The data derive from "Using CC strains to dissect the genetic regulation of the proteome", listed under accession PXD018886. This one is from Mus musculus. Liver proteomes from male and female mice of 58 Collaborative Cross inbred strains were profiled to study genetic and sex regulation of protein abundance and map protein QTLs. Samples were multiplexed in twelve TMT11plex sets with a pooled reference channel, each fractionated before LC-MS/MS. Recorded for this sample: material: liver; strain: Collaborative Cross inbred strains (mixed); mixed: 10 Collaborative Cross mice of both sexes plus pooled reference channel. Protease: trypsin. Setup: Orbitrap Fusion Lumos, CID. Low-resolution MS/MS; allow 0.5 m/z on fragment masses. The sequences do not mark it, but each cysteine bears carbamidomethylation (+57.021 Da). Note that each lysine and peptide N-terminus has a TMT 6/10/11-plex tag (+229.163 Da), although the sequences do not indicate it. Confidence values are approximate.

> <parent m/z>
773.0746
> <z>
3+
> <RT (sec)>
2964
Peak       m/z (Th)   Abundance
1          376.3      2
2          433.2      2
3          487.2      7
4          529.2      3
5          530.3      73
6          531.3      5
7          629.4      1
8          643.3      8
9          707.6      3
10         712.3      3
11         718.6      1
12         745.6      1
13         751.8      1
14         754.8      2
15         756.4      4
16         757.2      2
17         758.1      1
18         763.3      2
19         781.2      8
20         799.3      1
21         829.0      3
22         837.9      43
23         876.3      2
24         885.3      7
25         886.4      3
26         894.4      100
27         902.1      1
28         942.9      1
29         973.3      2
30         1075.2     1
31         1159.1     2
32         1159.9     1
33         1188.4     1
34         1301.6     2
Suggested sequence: EQPQSSSGESWELLPGK (almost certain, 99%)
Explained intensity: 83%
Backbone bonds with an ion: 6 of 16
Protein: E3 ubiquitin-protein ligase Praja-1 (Pja1, O55176)
Protein's organism: Mus musculus
Precursor neutral mass: 2316.202 Da
Order not shown by the fragments: E1-Q2, P3-Q4, S5-E12, G16-K17
Peak identities: b14 2+ at 894.4, y3 at 530.3, b13 2+ at 837.9, y4 at 643.3, b2 at 487.2, y3 isotope at 531.3, y5 at 756.4, b13-H2O 2+ at 829.0, b4 at 712.3, y2 at 433.2